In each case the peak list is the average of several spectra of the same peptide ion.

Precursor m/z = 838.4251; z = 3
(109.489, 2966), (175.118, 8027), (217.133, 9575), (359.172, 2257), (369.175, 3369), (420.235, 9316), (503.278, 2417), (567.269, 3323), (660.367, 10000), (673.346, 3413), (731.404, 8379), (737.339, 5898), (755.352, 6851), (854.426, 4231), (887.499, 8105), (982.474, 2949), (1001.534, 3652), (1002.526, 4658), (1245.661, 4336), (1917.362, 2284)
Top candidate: (itraq8)-DM(ox)STVQNATPFNGVAPSTTVR (99%)
Mods: an iTRAQ 8-plex tag on the N-terminus and oxidation on M2
Theoretical neutral mass: 2512.2535 Da
Bonds covered: 11 of 20
Protein: Nitrilase 1 (NIT1, P32961)
Residues whose order the peaks leave open: S3-T4, N7-T9, P10-F11, G13-V14, P16-V20
Fragment ions:
175.118,y1
660.367,y6
731.404,y7
887.499,y9
1001.534,y10
1245.661,y12
420.235,b1
567.269,b2
755.352,b4
854.426,b5
982.474,b6
503.278,b2-CH4SO
737.339,b4-H2O
359.172,int. PFN

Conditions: The sample is from Arabidopsis thaliana. Fragmentation used: HCD.